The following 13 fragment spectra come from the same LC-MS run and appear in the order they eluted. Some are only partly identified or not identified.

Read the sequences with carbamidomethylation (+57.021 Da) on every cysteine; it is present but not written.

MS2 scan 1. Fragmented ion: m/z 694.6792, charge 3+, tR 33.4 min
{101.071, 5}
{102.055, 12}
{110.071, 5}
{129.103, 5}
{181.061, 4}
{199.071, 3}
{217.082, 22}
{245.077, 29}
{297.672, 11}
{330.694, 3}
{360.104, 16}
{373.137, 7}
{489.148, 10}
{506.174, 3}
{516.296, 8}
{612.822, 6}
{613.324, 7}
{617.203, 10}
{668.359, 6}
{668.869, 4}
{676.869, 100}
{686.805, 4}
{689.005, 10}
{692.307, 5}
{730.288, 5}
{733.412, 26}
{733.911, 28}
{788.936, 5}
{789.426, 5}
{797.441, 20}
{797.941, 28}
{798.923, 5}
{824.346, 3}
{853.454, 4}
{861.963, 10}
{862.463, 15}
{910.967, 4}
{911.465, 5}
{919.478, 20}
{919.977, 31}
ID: DEDEQIPSHPPRRPSHGK
Confidence: 90%
Modified residues: none; Chemical formula: C87H136N30O30; Explained intensity: 88%; Measured neutral mass: 2081.016 Da; Termini: one end was not made by the enzyme; Residues the ladder does not order: D1-E2, P7-H9, P10-K18
Interpreted peaks:
516.296  y9^2+
676.869  y12^2+
733.412  y13^2+
797.441  y14^2+
861.963  y15^2+
919.478  y16^2+
613.324  y16^3+
245.077  b2
360.104  b3
489.148  b4
617.203  b5
730.288  b6
129.103  y1-H2O
668.359  y12-NH3^2+
853.454  y15-NH3^2+
910.967  y16-NH3^2+
217.082  a2
689.005  precursor-NH3^3+
373.137  internal-DEQ
101.071  imm. Q
102.055  imm. E
110.071  imm. H
733.911  y13^2+ isotope
797.941  y14^2+ isotope
862.463  y15^2+ isotope
911.465  y16-NH3^2+ isotope
919.977  y16^2+ isotope

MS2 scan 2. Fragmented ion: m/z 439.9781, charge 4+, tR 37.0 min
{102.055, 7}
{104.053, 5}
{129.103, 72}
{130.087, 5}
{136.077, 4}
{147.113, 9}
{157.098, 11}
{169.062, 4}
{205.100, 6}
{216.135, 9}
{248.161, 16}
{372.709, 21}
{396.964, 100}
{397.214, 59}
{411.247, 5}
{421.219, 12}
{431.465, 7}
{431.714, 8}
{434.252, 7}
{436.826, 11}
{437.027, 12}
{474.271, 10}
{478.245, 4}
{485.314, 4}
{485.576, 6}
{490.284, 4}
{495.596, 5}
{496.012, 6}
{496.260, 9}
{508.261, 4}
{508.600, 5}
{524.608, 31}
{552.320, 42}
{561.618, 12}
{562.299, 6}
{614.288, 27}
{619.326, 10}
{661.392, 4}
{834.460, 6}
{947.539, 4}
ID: TMSDAEKAPYVAKSEK selected as M+2
Confidence: 50%
Runners-up: TKWIDREPYAYWK selected as M+1, probability 20%; something unlisted, probability 30%
More than one peptide fits the precursor and some of the fragments.
Measured neutral mass: 1755.883 Da (M+2 peak)
Interpreted peaks (top candidate):
147.113  y1
661.392  y6
508.261  y14^3+
129.103  y1-H2O
130.087  y1-NH3
205.100  a2
102.055  imm. E
104.053  imm. M
136.077  imm. Y
508.600  y14^3+ isotope

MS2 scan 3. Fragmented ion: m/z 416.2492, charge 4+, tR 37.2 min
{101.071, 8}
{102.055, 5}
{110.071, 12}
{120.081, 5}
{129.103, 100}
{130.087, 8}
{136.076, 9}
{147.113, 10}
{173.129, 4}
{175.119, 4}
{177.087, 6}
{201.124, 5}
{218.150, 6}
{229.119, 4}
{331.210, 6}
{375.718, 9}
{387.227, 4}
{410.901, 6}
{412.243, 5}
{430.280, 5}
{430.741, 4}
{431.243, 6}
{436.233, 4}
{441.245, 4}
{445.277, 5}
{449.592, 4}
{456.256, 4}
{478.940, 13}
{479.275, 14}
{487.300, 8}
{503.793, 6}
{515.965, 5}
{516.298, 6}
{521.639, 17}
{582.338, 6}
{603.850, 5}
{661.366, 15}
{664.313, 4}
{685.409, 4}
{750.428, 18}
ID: not identified
Measured neutral mass: 1660.968 Da

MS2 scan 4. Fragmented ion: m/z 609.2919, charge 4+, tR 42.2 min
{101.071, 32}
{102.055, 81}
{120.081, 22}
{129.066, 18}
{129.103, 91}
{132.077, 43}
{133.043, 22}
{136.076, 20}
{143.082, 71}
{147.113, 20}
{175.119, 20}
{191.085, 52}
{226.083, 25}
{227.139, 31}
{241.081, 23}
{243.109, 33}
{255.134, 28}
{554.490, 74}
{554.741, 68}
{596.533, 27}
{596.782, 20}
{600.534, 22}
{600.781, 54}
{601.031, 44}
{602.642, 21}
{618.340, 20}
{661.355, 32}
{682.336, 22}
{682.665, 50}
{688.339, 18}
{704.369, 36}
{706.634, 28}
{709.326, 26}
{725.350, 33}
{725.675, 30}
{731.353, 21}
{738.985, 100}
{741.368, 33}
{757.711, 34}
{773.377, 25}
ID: NQEQEFLKYQQEQGGHQSQK
Confidence: 90%
Modified residues: none; Chemical formula: C103H156N32O37; Explained intensity: 32%; Measured neutral mass: 2433.138 Da; Termini: one end was not made by the enzyme; Residues the ladder does not order: N1-Q2, Q4-E5, F6-L7, Y9-Q13, G14-Q19
Interpreted peaks:
147.113  y1
741.368  y7
709.326  y12^2+
773.377  y13^2+
602.642  y15^3+
688.339  y17^3+
731.353  y18^3+
243.109  b2
129.103  y1-H2O
226.083  b2-NH3
101.071  imm. Q
102.055  imm. E
120.081  imm. F
136.076  imm. Y

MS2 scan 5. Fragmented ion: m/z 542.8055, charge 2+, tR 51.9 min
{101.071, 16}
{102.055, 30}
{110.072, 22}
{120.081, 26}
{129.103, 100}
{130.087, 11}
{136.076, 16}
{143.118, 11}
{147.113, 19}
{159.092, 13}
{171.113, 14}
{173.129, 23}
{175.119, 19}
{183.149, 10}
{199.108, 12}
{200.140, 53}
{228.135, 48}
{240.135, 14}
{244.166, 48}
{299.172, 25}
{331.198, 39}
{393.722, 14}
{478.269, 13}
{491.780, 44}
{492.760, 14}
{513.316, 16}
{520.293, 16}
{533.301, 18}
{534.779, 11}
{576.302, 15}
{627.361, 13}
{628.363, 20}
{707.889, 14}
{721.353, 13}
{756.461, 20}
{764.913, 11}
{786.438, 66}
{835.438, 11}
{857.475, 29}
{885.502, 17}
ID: NLAPLN(+0.98)QVSK
Confidence: 50%
Runners-up: NLAPLNQ(+0.98)VSK, probability 20%; something unlisted, probability 30%
Too few site-determining ions to place the modification firmly.
Measured neutral mass: 1083.596 Da
Interpreted peaks (top candidate):
147.113  y1
576.302  y5
786.438  y7
393.722  y7^2+
857.475  y8
228.135  b2
299.172  b3
129.103  y1-H2O
130.087  y1-NH3
200.140  a2
101.071  imm. Q

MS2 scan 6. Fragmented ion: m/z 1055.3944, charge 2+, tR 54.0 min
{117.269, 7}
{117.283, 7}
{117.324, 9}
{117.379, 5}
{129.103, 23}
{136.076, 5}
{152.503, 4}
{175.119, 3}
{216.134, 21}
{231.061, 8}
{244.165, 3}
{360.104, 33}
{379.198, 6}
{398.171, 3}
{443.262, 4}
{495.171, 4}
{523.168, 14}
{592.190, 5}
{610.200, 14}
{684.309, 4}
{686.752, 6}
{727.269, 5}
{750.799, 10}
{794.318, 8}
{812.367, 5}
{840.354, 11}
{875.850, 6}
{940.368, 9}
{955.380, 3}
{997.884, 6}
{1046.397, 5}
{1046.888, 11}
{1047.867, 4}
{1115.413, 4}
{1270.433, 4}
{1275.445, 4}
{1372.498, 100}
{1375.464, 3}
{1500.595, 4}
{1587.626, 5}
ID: DDEYSKPCCDLCMCTR
Confidence: 99%
Modified residues: only the fixed ones; Chemical formula: C81H128N24O32S5; Explained intensity: 79%; Measured neutral mass: 2108.774 Da; Termini: one end was not made by the enzyme; Residues the ladder does not order: C12-T15
Interpreted peaks:
175.119  y1
727.269  y5
840.354  y6
955.380  y7
1115.413  y8
1275.445  y9
1372.498  y10
686.752  y10^2+
1500.595  y11
750.799  y11^2+
1587.626  y12
794.318  y12^2+
875.850  y13^2+
940.368  y14^2+
997.884  y15^2+
231.061  b2
360.104  b3
523.168  b4
610.200  b5
1270.433  b10
592.190  b5-H2O
495.171  a4
1046.397  precursor-H2O^2+
1046.888  precursor-NH3^2+
216.134  internal-SK
379.198  internal-YSK
136.076  imm. Y

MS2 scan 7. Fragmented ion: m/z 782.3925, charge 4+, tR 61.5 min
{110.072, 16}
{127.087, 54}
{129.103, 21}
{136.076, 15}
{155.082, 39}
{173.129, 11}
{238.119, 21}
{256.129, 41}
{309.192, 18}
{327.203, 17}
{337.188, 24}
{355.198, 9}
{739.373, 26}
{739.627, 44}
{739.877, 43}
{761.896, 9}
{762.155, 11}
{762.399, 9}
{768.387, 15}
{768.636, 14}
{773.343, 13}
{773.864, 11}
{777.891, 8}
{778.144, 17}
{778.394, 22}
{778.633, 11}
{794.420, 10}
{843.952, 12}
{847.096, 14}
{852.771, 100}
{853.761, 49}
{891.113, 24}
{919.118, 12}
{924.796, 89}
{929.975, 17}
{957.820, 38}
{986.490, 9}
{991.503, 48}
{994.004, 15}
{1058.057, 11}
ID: GPTVTDPNTEKQGDVFYVPRDENLGHLK
Confidence: 40%
Runners-up: something unlisted, probability 60%
Measured neutral mass: 3125.541 Da
Interpreted peaks:
794.420  y13^2+
843.952  y14^2+
929.975  y16^2+
994.004  y17^2+
1058.057  y18^2+
852.771  y22^3+
891.113  y23^3+
924.796  y24^3+
957.820  y25^3+
991.503  y26^3+
155.082  b2
256.129  b3
355.198  b4
129.103  y1-H2O
238.119  b3-H2O
337.188  b4-H2O
127.087  a2
327.203  a4
777.891  precursor-H2O^4+
778.144  precursor-NH3^4+
110.072  imm. H
136.076  imm. Y
778.394  precursor-NH3^4+ isotope

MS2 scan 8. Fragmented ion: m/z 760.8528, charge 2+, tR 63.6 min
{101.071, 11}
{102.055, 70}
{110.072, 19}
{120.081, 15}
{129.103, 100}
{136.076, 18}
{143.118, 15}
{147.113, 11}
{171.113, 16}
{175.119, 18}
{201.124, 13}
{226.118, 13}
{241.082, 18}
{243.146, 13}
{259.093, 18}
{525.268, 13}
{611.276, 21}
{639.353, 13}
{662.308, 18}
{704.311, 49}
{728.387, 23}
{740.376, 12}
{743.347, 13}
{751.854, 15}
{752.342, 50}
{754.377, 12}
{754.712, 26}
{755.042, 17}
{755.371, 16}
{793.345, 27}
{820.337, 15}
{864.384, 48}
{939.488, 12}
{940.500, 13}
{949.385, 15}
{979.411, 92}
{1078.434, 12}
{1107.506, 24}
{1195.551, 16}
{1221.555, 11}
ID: IGENKDAMD(-18.01)GWFR
Confidence: 85%
Runners-up: something unlisted, probability 15%
Modified residues: dehydration on D9; Chemical formula: C67H97N19O20S; Explained intensity: 54%; Measured neutral mass: 1519.691 Da; Residues the ladder does not order: D9-F12
Interpreted peaks:
175.119  y1
662.308  y5
793.345  y6
864.384  y7
979.411  y8
1107.506  y9
1221.555  y10
611.276  y10^2+
704.311  y12^2+
171.113  b2
525.268  b5-NH3
143.118  a2
751.854  precursor-H2O^2+
752.342  precursor-NH3^2+
243.146  internal-NK
102.055  imm. E
120.081  imm. F

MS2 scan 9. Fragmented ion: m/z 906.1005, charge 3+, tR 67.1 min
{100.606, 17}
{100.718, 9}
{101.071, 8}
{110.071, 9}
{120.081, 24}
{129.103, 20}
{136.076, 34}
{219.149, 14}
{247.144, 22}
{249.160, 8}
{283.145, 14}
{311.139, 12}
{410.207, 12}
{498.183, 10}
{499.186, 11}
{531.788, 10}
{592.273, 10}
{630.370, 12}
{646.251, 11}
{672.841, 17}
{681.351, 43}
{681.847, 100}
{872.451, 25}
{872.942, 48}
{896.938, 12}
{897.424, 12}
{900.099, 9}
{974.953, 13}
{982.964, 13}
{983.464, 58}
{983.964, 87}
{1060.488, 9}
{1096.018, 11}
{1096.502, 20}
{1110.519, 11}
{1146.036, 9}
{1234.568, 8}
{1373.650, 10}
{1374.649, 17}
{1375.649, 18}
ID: no peptide assigned
Measured neutral mass: 2715.280 Da

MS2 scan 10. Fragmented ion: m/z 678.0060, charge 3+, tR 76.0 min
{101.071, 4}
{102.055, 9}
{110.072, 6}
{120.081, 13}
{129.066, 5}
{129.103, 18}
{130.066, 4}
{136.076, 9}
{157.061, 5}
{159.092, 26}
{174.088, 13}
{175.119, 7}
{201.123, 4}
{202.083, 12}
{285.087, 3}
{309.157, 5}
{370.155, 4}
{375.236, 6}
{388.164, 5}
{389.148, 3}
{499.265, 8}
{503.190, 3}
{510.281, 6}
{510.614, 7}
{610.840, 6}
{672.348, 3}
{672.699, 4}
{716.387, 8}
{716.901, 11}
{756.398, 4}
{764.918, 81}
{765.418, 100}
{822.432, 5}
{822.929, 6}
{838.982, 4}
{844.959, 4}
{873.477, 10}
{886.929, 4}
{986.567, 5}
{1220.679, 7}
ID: NSWDPPNPHIGINVN(+0.98)SIR selected as M+1
Confidence: 90%
Modified residues: deamidation on N15; Chemical formula: C89H135N27O28; Explained intensity: 73%; Measured neutral mass: 2030.996 Da (M+1 peak); Residues the ladder does not order: N1-S2, P6-N7, P8-H9, G11-N15, S16-I17
Interpreted peaks:
175.119  y1
375.236  y3
873.477  y8
986.567  y9
1220.679  y11
610.840  y11^2+
716.387  y13^2+
764.918  y14^2+
822.432  y15^2+
202.083  b2
388.164  b3
503.190  b4
756.398  y14-NH3^2+
370.155  b3-H2O
174.088  a2
201.123  internal-SI
309.157  internal-PPN
389.148  internal-SWD
110.072  imm. H
159.092  imm. W
765.418  y14^2+ isotope
822.929  y15^2+ isotope

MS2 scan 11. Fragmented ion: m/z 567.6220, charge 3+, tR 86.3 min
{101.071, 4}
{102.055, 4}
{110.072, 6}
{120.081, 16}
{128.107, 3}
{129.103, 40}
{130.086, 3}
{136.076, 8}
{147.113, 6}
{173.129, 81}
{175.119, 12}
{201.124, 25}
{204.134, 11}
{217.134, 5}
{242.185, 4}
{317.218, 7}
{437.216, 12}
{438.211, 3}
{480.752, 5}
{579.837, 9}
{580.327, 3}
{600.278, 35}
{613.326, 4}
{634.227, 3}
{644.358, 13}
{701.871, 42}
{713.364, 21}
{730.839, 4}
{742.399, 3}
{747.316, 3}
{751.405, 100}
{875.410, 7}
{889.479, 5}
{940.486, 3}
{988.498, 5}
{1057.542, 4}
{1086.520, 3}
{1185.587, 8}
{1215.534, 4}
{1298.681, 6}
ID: LKPFN(+0.98)CNLLYFDR
Confidence: 85%
Runners-up: LKPFNCN(+0.98)LLYFDR, probability 10%
Too few site-determining ions to place the modification firmly.
Modified residues: deamidation on N5; Chemical formula: C79H117N19O21S; Explained intensity: 25%; Measured neutral mass: 1699.844 Da; Residues the ladder does not order: L1-K2, P3-F4, N5-C6, F11-D12
Interpreted peaks (top candidate):
175.119  y1
437.216  y3
600.278  y4
713.364  y5
940.486  y7
1215.534  y9
242.185  b2
875.410  b7
438.211  b7^2+
988.498  b8
634.227  internal-PFN(+0.98)CN
747.316  internal-PFN(+0.98)CNL
120.081  imm. F
136.076  imm. Y

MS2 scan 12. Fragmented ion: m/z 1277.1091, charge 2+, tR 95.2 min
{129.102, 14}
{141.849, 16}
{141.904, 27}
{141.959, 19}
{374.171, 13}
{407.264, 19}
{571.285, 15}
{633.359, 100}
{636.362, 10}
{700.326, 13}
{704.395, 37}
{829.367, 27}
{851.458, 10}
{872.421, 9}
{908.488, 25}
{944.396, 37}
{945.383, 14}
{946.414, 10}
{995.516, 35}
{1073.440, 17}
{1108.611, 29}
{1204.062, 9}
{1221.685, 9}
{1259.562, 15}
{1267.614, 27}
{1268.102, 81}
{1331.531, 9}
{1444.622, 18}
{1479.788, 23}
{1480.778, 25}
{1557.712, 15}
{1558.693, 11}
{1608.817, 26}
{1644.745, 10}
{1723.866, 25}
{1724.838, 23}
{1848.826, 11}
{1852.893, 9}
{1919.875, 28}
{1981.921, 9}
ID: GKQQEEENEGSN(+0.98)ILSGFAPEFLK selected as M+1
Confidence: 90%
Modified residues: deamidation on N12; Chemical formula: C111H170N28O41; Explained intensity: 70%; Measured neutral mass: 2552.204 Da (M+1 peak); Residues the ladder does not order: G1-E5, N8-E9, G10-N12, P19-E20, F21-K23
Interpreted peaks:
407.264  y3
633.359  y5
704.395  y6
851.458  y7
908.488  y8
995.516  y9
1108.611  y10
1221.685  y11
1480.778  y14
1723.866  y16
1852.893  y17
1981.921  y18
571.285  b5
700.326  b6
829.367  b7
1331.531  b12
1444.622  b13
1557.712  b14
1644.745  b15
1848.826  b17
1919.875  b18
129.102  y1-H2O
1267.614  precursor-H2O^2+
1268.102  precursor-NH3^2+
374.171  internal-PEF

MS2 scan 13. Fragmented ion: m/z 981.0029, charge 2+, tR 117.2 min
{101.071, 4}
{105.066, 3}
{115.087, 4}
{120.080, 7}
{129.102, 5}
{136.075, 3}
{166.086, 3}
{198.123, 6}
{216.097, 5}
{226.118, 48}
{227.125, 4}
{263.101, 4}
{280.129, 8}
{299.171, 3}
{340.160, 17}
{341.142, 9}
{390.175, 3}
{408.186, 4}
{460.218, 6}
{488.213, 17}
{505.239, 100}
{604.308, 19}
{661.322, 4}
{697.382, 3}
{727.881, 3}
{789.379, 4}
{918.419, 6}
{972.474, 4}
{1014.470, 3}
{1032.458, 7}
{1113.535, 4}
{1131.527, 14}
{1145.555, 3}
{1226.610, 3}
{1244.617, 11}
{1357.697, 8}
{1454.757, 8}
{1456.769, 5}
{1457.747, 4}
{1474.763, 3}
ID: VFDGELQEGGVLIVPQNF
Confidence: 99%
Modified residues: none; Chemical formula: C90H137N21O28; Explained intensity: 79%; Measured neutral mass: 1959.991 Da; Termini: one end was not made by the enzyme; Residues the ladder does not order: V1-L6
Interpreted peaks:
166.086  y1
280.129  y2
408.186  y3
505.239  y4
604.308  y5
661.322  b6
789.379  b7
918.419  b8
1032.458  b10
1131.527  b11
1244.617  b12
1357.697  b13
1456.769  b14
263.101  y2-NH3
390.175  y3-H2O
488.213  y4-NH3
1226.610  b12-H2O
198.123  internal-PQ-CO
226.118  internal-PQ
340.160  internal-PQN
101.071  imm. Q
120.080  imm. F

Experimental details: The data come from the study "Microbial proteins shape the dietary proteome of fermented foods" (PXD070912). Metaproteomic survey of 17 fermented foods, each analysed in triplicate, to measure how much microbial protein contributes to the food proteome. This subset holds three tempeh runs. Sample conditions: material: tempeh; extract: SDS lysate, S-Trap tryptic peptides. The peptides come from proteins digested with trypsin. These are HCD spectra acquired on Orbitrap Exploris 480.